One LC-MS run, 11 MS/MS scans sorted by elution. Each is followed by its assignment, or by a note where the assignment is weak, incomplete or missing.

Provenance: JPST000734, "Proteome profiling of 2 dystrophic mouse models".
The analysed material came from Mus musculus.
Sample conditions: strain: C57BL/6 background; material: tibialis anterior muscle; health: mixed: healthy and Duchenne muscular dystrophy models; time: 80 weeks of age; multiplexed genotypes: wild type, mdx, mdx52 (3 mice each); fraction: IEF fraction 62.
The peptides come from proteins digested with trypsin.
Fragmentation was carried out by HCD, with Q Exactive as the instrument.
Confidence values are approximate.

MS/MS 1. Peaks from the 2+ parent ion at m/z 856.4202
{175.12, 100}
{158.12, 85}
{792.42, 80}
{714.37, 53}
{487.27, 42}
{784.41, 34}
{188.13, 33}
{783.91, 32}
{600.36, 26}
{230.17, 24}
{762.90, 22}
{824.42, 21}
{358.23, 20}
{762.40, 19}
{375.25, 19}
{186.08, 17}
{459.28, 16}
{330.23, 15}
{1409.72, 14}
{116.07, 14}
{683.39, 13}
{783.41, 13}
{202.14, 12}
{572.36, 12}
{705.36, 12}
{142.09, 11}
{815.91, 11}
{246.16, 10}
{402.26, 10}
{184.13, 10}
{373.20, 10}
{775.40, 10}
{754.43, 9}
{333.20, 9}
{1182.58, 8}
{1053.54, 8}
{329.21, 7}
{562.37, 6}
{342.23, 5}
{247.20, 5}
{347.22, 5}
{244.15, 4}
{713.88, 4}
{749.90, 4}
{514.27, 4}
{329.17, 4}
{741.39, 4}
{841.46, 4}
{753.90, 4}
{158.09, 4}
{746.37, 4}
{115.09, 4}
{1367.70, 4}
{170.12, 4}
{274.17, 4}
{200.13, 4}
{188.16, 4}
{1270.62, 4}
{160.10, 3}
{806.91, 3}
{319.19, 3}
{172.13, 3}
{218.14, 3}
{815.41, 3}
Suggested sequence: (tmt)-QELM(ox)ASM(ox)EEARR
How sure: strong
Calculated mass: 1710.8232 Da; Mass error: +1.5 ppm; Source protein: Plectin (Plec, Q9QXS1); Protein positions: 2691-2702; Stretches of unproven order: M4-E9, A10-R11
Peaks accounted for:
| m/z | ion |
|---|---|
| 158.09 | y(1)-NH3 |
| 175.12 | y(1) |
| 230.17 | whole tag |
| 330.23 | a(1) |
| 358.23 | b(1) |
| 402.26 | y(3) |
| 459.28 | a(2) |
| 487.27 | b(2) |
| 514.27 | y(4)-NH3 |
| 572.36 | a(3) |
| 600.36 | b(3) |
| 683.39 | b(4)-CH4SO |
| 754.43 | b(5)-CH4SO |
| 824.42 | precursor-CH4SO++ |
| 841.46 | b(6)-CH4SO |

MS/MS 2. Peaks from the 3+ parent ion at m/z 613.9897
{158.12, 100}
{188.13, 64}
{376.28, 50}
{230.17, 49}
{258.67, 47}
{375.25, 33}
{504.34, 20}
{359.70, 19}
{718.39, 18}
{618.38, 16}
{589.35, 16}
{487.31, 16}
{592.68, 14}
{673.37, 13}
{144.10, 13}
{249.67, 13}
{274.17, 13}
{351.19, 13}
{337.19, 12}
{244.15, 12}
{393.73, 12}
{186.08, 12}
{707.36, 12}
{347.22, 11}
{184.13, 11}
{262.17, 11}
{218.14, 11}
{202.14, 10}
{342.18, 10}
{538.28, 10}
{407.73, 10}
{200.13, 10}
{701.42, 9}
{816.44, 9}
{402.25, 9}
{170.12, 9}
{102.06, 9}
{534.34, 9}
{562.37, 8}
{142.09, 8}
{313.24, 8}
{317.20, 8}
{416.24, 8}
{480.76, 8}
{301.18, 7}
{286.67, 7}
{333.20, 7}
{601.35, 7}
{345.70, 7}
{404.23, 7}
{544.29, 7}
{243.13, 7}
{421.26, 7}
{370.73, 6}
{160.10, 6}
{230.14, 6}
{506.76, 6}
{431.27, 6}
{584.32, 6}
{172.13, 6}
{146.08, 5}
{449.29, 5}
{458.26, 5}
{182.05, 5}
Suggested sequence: unidentified

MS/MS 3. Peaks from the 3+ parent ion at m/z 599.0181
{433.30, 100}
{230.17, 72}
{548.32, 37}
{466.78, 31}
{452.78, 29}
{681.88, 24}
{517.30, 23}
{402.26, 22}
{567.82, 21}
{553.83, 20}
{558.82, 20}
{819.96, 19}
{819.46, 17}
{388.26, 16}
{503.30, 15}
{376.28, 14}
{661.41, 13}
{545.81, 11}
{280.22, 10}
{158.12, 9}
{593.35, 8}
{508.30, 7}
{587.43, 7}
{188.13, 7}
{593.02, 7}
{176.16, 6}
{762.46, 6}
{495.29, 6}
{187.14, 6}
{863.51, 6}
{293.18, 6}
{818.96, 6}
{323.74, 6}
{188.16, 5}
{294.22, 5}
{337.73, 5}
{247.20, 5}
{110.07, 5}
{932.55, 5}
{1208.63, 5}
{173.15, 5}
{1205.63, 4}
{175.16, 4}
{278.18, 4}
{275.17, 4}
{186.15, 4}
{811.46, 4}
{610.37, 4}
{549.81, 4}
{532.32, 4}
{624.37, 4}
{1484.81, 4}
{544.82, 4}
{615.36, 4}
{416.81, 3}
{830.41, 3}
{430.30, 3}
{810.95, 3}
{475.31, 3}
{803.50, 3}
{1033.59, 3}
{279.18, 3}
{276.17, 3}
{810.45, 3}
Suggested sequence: (tmt)-K(tmt)SEETTIDGK(tmt)
How sure: very strong
Calculated mass: 1794.0343 Da; Mass error: -1.0 ppm; Source protein: Triadin (Trdn, E9Q9K5); Protein positions: 334-343; Stretches of unproven order: none
Peaks accounted for:
| m/z | ion |
|---|---|
| 230.17 | whole tag |
| 294.22 | b(1)++ |
| 337.73 | b(2)++ |
| 376.28 | y(1) |
| 402.26 | b(3)++ |
| 433.30 | y(2) |
| 466.78 | b(4)++ |
| 508.30 | b(5)-H2O++ |
| 517.30 | b(5)++ |
| 548.32 | y(3) |
| 558.82 | b(6)-H2O++ |
| 567.82 | b(6)++ |
| 587.43 | b(1) |
| 593.02 | precursor-H2O+++ |
| 593.35 | precursor-H2O+++ M+1 |
| 615.36 | b(7)-H2O++ |
| 624.37 | b(7)++ |
| 661.41 | y(4) |
| 681.88 | b(8)++ |
| 762.46 | y(5) |
| 803.50 | b(3) |
| 863.51 | y(6) |
| 932.55 | b(4) |
| 1033.59 | b(5) |

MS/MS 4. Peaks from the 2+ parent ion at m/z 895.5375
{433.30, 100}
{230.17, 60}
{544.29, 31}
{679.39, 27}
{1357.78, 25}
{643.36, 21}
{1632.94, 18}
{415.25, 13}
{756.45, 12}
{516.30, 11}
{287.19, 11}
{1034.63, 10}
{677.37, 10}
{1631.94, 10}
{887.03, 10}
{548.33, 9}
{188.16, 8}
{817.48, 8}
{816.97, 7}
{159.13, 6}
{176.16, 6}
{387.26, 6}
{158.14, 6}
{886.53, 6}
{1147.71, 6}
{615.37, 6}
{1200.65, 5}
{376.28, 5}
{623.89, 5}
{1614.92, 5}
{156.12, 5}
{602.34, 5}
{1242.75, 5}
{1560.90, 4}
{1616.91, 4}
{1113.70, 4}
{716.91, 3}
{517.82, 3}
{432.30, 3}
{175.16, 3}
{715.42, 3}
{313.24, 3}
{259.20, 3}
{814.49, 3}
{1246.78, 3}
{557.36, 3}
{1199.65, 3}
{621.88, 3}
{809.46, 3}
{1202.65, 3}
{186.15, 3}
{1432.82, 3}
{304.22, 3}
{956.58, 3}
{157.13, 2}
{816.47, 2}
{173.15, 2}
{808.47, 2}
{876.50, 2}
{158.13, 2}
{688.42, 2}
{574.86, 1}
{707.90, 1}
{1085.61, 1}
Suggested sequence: (tmt)-GQEVIK(tmt)EDGK(tmt)
How sure: very strong
Calculated mass: 1789.0554 Da; Mass error: +2.8 ppm; Source protein: Titin (Ttn, A2ASS6); Protein positions: 4848-4857; Stretches of unproven order: none
Peaks accounted for:
| m/z | ion |
|---|---|
| 230.17 | whole tag |
| 259.20 | a(1) |
| 287.19 | b(1) |
| 376.28 | y(1) |
| 387.26 | a(2) |
| 415.25 | b(2) |
| 433.30 | y(2) |
| 516.30 | a(3) |
| 517.82 | y(5)++ |
| 544.29 | b(3) |
| 548.33 | y(3) |
| 557.36 | b(6)++ |
| 602.34 | int K(tmt)ED |
| 615.37 | a(4) |
| 621.88 | b(7)++ |
| 623.89 | y(7)++ |
| 643.36 | b(4) |
| 677.37 | y(4) |
| 679.39 | b(8)++ |
| 688.42 | y(8)++ |
| 707.90 | b(9)++ |
| 715.42 | int IK(tmt)ED |
| 756.45 | b(5) |
| 886.53 | precursor-H2O++ |
| 887.03 | precursor-NH3++ |
| 1034.63 | y(5) |
| 1113.70 | b(6) |
| 1147.71 | y(6) |
| 1242.75 | b(7) |
| 1246.78 | y(7) |
| 1357.78 | b(8) |

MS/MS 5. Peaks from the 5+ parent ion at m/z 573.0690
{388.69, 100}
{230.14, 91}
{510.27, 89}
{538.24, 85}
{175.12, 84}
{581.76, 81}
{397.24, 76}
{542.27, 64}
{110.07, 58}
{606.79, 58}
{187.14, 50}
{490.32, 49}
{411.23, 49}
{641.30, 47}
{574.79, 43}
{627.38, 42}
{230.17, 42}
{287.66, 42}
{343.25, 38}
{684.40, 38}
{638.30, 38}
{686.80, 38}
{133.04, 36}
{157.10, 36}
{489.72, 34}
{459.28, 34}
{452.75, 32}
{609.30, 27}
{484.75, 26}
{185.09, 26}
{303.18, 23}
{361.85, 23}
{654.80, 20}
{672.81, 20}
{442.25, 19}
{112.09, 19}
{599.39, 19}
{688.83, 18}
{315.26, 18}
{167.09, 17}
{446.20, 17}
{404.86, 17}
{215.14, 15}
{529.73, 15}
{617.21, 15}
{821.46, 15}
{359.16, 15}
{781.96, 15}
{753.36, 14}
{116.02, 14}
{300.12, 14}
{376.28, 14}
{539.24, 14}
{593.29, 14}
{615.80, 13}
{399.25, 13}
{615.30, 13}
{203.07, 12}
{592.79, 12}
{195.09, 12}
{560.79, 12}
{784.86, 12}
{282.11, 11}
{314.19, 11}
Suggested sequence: (tmt)-LFHGHM(ox)DEC(cam)LTISPSDSDDQRR
How sure: very strong
Calculated mass: 2860.3071 Da; Mass error: +0.5 ppm; Source protein: Ryanodine receptor 1 (Ryr1, E9PZQ0); Protein positions: 223-244; Stretches of unproven order: S17-D18, Q20-R21
Peaks accounted for:
| m/z | ion |
|---|---|
| 110.07 | imm. H |
| 112.09 | imm. R-NH3 |
| 133.04 | imm. C(cam) |
| 157.10 | int SP-CO |
| 167.09 | int HG-CO |
| 175.12 | y(1) |
| 185.09 | int SP |
| 187.14 | int LT-CO |
| 195.09 | int HG |
| 203.07 | int SD |
| 215.14 | int LT |
| 230.14 | y(3)++ |
| 230.17 | whole tag |
| 282.11 | int PSD-H2O |
| 287.66 | y(4)++ |
| 300.12 | int PSD |
| 314.19 | b(3)++ |
| 315.26 | a(1) |
| 343.25 | b(1) |
| 359.16 | y(9)+++ |
| 361.85 | b(7)+++ |
| 388.69 | y(6)++ |
| 404.86 | b(8)+++ |
| 411.23 | b(5)++ |
| 442.25 | y(3)-NH3 |
| 446.20 | y(7)++ |
| 459.28 | y(3) |
| 484.75 | b(6)++ |
| 489.72 | y(8)++ |
| 490.32 | b(2) |
| 529.73 | y(9)-NH3++ |
| 538.24 | y(9)++ |
| 542.27 | b(7)++ |
| 581.76 | y(10)++ |
| 599.39 | a(3) |
| 606.79 | b(8)++ |
| 617.21 | int PSDSDD |
| 627.38 | b(3) |
| 638.30 | y(11)++ |
| 684.40 | b(4) |
| 686.80 | b(9)++ |
| 688.83 | y(12)++ |
| 784.86 | b(11)-H2O++ |
| 821.46 | b(5) |

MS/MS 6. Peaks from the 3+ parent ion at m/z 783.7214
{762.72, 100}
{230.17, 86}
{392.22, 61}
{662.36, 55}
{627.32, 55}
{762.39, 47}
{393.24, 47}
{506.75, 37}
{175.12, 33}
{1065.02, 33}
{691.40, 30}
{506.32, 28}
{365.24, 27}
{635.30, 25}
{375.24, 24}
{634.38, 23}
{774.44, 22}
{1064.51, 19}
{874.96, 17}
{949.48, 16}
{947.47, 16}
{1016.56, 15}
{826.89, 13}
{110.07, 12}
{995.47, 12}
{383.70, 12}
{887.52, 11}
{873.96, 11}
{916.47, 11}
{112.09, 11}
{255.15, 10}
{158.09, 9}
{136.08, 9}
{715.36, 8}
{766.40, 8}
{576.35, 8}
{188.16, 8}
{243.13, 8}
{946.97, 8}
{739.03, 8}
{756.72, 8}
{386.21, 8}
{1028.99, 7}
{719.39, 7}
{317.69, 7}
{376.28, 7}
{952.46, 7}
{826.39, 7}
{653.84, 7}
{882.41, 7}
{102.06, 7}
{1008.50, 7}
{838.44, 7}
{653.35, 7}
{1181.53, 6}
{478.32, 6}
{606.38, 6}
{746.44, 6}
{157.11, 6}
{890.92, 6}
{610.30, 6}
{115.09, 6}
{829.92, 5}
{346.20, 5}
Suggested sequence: (tmt)-YLQGM(ox)LEAGEGGDRPGSGGPR
How sure: very strong
Calculated mass: 2348.1382 Da; Mass error: +1.8 ppm; Source protein: PDZ and LIM domain protein 4 (Pdlim4, P70271); Protein positions: 213-233; Stretches of unproven order: L6-E7, A8-E10, G11-D13, P15-S17, G18-P20
Peaks accounted for:
| m/z | ion |
|---|---|
| 102.06 | imm. E |
| 112.09 | imm. R-NH3 |
| 136.08 | imm. Y |
| 157.11 | y(1)-H2O |
| 158.09 | y(1)-NH3 |
| 175.12 | y(1) |
| 230.17 | whole tag |
| 243.13 | int LE |
| 255.15 | y(2)-NH3 |
| 365.24 | a(1) |
| 383.70 | y(8)-NH3++ |
| 386.21 | y(4) |
| 392.22 | y(8)++ |
| 393.24 | b(1) |
| 478.32 | a(2) |
| 506.32 | b(2) |
| 506.75 | y(11)++ |
| 606.38 | a(3) |
| 610.30 | y(7)-NH3 |
| 627.32 | y(7) |
| 634.38 | b(3) |
| 635.30 | y(14)++ |
| 691.40 | b(4) |
| 762.39 | precursor-CH4SO+++ |
| 762.72 | precursor-CH4SO+++ M+1 |
| 766.40 | y(8)-NH3 |
| 774.44 | b(5)-CH4SO |
| 838.44 | b(5) |
| 887.52 | b(6)-CH4SO |
| 995.47 | y(11)-NH3 |
| 1016.56 | b(7)-CH4SO |
| 1181.53 | y(13)-NH3 |

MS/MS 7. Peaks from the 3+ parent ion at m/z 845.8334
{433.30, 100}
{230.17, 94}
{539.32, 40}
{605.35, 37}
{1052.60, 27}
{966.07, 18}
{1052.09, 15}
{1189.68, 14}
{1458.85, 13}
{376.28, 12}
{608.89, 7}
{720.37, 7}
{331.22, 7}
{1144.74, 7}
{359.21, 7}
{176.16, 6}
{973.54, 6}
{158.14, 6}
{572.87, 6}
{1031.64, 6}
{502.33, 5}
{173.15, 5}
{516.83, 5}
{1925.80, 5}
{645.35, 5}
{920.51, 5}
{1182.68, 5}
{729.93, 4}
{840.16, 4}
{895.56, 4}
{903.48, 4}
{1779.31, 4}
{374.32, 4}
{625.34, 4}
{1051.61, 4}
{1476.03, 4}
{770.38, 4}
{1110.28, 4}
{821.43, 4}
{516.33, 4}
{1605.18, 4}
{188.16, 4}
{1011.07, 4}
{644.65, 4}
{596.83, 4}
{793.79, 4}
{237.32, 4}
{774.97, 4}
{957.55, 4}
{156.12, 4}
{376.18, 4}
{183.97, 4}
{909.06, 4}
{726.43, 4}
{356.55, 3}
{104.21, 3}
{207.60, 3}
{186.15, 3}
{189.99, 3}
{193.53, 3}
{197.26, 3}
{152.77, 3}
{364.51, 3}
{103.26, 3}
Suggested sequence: (tmt)-ETK(tmt)TLLAAGDK(tmt)DGDGK(tmt)
How sure: very strong
Calculated mass: 2534.4727 Da; Mass error: +2.2 ppm; Source protein: Parvalbumin alpha (Pvalb, P32848); Protein positions: 82-97; Stretches of unproven order: T2-L5, G13-D14
Peaks accounted for:
| m/z | ion |
|---|---|
| 230.17 | whole tag |
| 331.22 | a(1) |
| 359.21 | b(1) |
| 376.28 | y(1) |
| 433.30 | y(2) |
| 516.33 | b(5)++ |
| 516.83 | b(5)++ M+1 |
| 539.32 | y(6)++ |
| 572.87 | b(6)++ |
| 596.83 | y(7)++ |
| 605.35 | y(4) |
| 625.34 | y(8)++ |
| 720.37 | y(5) |
| 726.43 | y(15)+++ |
| 729.93 | b(10)++ |
| 840.16 | precursor-NH3+++ |
| 957.55 | b(12)-NH3++ |
| 966.07 | b(12)++ |
| 1031.64 | b(5) |
| 1052.09 | b(14)++ |
| 1052.60 | b(14)++ M+1 |
| 1144.74 | b(6) |
| 1458.85 | b(10) |

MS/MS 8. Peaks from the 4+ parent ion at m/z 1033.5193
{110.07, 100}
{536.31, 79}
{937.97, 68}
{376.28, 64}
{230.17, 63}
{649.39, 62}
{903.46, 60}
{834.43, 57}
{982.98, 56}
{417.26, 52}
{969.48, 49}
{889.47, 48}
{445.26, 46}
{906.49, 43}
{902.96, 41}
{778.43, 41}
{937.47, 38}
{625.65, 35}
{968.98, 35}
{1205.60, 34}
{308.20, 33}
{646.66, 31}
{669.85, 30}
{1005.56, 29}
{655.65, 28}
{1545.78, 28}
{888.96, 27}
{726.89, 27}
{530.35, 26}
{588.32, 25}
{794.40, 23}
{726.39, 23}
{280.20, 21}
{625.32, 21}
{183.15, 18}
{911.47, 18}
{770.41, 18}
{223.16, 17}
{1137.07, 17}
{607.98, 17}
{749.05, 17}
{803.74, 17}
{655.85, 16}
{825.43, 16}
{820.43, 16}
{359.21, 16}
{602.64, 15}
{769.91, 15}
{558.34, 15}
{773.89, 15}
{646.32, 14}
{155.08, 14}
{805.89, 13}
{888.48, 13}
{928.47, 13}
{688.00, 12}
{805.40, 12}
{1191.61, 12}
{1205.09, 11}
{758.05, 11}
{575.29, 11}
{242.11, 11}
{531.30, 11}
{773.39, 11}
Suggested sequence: (tmt)-ESEK(tmt)ENYLSEHC(cam)PPLHIPGSM(ox)SEVQELC(cam)K(tmt)
How sure: very strong
Calculated mass: 4130.0367 Da; Mass error: +2.7 ppm; Source protein: Troponin I, fast skeletal muscle (Tnni2, P13412); Protein positions: 38-66; Stretches of unproven order: S2-E3, K4-E5, P14-L15, P18-E23
Peaks accounted for:
| m/z | ion |
|---|---|
| 110.07 | imm. H |
| 155.08 | int PG |
| 230.17 | whole tag |
| 242.11 | int PGS |
| 308.20 | int PPL |
| 359.21 | b(1) |
| 376.28 | y(1) |
| 445.26 | int PPLH |
| 531.30 | b(5)++ |
| 536.31 | y(2) |
| 558.34 | int PPLHI |
| 575.29 | b(3) |
| 588.32 | b(6)++ |
| 649.39 | y(3) |
| 655.65 | b(12)+++ |
| 669.85 | b(7)++ |
| 688.00 | b(13)+++ |
| 726.39 | b(8)++ |
| 726.89 | b(8)++ M+1 |
| 758.05 | b(15)+++ |
| 769.91 | b(9)++ |
| 770.41 | b(9)++ M+1 |
| 773.39 | y(12)-CH4SO++ |
| 773.89 | y(12)-CH4SO++ M+1 |
| 778.43 | y(4) |
| 803.74 | b(16)+++ |
| 805.40 | y(12)++ |
| 805.89 | y(12)++ M+1 |
| 825.43 | b(10)-H2O++ |
| 834.43 | b(10)++ |
| 888.48 | y(5)-H2O |
| 889.47 | y(5)-NH3 |
| 902.96 | b(11)++ |
| 903.46 | b(11)++ M+1 |
| 906.49 | y(5) |
| 982.98 | b(12)++ |
| 1005.56 | y(6) |
| 1205.09 | b(16)++ |
| 1545.78 | y(12)-CH4SO |

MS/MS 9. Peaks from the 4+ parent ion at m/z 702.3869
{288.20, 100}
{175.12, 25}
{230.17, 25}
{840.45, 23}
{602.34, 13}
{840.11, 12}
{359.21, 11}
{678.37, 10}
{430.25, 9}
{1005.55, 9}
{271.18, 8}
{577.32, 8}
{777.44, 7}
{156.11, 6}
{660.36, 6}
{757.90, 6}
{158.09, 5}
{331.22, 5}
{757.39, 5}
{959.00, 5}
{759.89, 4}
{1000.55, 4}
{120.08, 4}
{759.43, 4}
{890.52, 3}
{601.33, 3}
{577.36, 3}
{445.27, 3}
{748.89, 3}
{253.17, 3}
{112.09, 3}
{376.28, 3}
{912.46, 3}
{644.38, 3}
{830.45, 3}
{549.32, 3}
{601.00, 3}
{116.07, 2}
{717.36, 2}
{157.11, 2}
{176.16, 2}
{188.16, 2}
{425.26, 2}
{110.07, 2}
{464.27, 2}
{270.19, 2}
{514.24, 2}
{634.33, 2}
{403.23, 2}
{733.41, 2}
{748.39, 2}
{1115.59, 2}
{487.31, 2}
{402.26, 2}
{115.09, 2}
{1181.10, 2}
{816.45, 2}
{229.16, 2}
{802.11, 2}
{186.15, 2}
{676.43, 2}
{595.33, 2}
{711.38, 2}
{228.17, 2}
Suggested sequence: unassigned

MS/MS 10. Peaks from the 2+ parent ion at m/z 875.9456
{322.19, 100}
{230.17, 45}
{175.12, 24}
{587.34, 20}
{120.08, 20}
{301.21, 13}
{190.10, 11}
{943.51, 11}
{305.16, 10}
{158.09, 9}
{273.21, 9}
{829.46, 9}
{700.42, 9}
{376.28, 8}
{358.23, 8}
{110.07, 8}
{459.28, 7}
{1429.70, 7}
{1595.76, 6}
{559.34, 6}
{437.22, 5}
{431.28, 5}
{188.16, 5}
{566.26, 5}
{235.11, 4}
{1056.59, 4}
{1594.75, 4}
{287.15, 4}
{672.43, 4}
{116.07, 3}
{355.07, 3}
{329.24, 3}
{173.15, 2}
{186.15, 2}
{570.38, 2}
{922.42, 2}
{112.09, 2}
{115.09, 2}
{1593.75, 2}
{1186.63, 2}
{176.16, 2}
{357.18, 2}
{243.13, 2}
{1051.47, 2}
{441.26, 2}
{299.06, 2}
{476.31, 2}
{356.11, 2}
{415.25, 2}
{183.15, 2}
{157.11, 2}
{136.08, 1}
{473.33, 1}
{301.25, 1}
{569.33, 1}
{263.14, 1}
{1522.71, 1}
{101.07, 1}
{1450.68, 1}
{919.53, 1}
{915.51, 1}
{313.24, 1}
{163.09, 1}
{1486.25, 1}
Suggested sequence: (tmt)-AGTQIENIEEDFR
How sure: very strong
Calculated mass: 1749.8736 Da; Mass error: +1.7 ppm; Stretches of unproven order: none
Peaks accounted for:
| m/z | ion |
|---|---|
| 101.07 | imm. Q |
| 112.09 | imm. R-NH3 |
| 120.08 | imm. F |
| 157.11 | y(1)-H2O |
| 158.09 | y(1)-NH3 |
| 175.12 | y(1) |
| 230.17 | whole tag |
| 243.13 | int IE |
| 273.21 | a(1) |
| 301.21 | b(1) |
| 305.16 | y(2)-NH3 |
| 322.19 | y(2) |
| 357.18 | int IEN |
| 358.23 | b(2) |
| 431.28 | a(3) |
| 437.22 | y(3) |
| 441.26 | b(3)-H2O |
| 459.28 | b(3) |
| 559.34 | a(4) |
| 566.26 | y(4) |
| 569.33 | b(4)-H2O |
| 587.34 | b(4) |
| 672.43 | a(5) |
| 700.42 | b(5) |
| 829.46 | b(6) |
| 915.51 | a(7) |
| 922.42 | y(7) |
| 943.51 | b(7) |
| 1051.47 | y(8) |
| 1056.59 | b(8) |
| 1429.70 | b(11) |
| 1450.68 | y(12) |

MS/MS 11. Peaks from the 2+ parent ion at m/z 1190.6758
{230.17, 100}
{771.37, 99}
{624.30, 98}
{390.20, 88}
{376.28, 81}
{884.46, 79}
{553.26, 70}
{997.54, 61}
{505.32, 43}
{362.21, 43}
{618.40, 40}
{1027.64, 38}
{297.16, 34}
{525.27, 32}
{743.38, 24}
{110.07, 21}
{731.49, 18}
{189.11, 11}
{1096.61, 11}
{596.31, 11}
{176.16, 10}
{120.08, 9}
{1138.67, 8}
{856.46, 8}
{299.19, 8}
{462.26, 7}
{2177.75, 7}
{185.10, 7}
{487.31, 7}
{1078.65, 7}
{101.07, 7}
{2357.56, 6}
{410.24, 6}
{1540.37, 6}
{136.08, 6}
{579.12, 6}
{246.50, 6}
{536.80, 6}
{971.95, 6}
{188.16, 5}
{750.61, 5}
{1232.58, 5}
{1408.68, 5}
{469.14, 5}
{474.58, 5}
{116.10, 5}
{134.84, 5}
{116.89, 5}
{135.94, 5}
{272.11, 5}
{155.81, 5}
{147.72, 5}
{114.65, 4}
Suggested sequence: (tmt)-C(cam)YAFLLVQEPAQIIEK(tmt)
How sure: very strong
Calculated mass: 2379.3278 Da; Mass error: +3.9 ppm; Source protein: Titin (Ttn, A2ASS6); Protein positions: 6019-6034; Stretches of unproven order: Q8-E9, P10-Q12
Peaks accounted for:
| m/z | ion |
|---|---|
| 101.07 | imm. Q |
| 120.08 | imm. F |
| 136.08 | imm. Y |
| 230.17 | whole tag |
| 297.16 | int PAQ |
| 362.21 | a(1) |
| 376.28 | y(1) |
| 390.20 | b(1) |
| 410.24 | int PAQI |
| 487.31 | y(2)-H2O |
| 505.32 | y(2) |
| 525.27 | a(2) |
| 553.26 | b(2) |
| 596.31 | a(3) |
| 618.40 | y(3) |
| 624.30 | b(3) |
| 731.49 | y(4) |
| 743.38 | a(4) |
| 771.37 | b(4) |
| 856.46 | a(5) |
| 884.46 | b(5) |
| 997.54 | b(6) |
| 1027.64 | y(7) |
| 1096.61 | b(7) |
| 1138.67 | y(8)-H2O |